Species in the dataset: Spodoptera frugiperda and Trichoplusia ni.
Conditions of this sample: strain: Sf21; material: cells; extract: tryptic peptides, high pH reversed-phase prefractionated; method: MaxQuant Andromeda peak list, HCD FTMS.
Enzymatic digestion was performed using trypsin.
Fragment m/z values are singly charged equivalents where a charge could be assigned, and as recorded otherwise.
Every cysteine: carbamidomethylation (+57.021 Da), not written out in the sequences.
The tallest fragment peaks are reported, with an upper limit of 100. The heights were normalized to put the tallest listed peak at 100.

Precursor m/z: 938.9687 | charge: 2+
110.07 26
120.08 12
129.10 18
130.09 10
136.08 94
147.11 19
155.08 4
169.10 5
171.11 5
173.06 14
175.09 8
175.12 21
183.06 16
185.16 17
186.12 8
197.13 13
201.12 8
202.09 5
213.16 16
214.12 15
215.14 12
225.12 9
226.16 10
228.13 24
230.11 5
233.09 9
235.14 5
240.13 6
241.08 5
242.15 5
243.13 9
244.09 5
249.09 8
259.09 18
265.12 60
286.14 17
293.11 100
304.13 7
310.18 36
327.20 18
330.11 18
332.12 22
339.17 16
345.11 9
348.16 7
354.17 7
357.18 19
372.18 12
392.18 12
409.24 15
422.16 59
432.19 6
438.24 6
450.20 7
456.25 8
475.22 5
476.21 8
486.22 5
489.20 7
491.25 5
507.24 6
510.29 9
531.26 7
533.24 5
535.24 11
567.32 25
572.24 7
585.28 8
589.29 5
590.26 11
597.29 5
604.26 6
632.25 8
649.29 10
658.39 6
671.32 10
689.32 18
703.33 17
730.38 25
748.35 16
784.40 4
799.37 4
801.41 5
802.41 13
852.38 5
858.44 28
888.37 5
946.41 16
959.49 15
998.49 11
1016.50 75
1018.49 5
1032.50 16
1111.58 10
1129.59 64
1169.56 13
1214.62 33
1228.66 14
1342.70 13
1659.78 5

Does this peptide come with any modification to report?
Nope.

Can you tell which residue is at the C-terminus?
Lysine, K.

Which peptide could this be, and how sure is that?
YEELNVIGTGAYGTVYK (very high)

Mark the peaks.
129.10 is y1-H2O | 130.09 is y1-NH3 | 136.08 is imm. Y | 147.11 is y1 | 171.11 is int(IG) | 185.16 is int(VI-CO) | 186.12 is int(NV-CO) | 201.12 is int(TV) | 213.16 is int(VI) | 214.12 is int(NV) | 215.14 is int(EL-CO) | 225.12 is int(EL-H2O) | 228.13 is int(LN) | 230.11 is int(TGA) | 241.08 is int(EE-H2O) | 243.13 is int(EL) | 259.09 is int(EE) | 265.12 is a2 | 293.11 is b2 | 310.18 is y2 | 327.20 is int(LNV) | 339.17 is int(ELN-H2O) | 354.17 is int(EEL-H2O) | 357.18 is int(ELN) | 372.18 is int(EEL) | 409.24 is y3 | 422.16 is b3 | 456.25 is int(ELNV) | 486.22 is int(EELN) | 507.24 is a4 | 510.29 is y4 | 535.24 is b4 | 567.32 is y5 | 632.25 is b5-NH3 | 649.29 is b5 | 730.38 is y6 | 748.35 is b6 | 801.41 is y7 | 858.44 is y8 | 959.49 is y9 | 998.49 is y10-H2O | 1016.50 is y10 | 1111.58 is y11-H2O | 1129.59 is y11 | 1228.66 is y12 | 1342.70 is y13

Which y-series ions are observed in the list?
y1, y2, y3, y4, y5, y6, y7, y8, y9, y10, y11, y12 and y13.

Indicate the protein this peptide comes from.
cyclin-dependent kinase (LOC118279786, A0A2H1W6R1, Spodoptera frugiperda), residues 28 to 44 (other genes whose proteins hold it: 1).

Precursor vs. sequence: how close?
Taking 938.9700 as the calculated m/z, the error equals -1.4 ppm.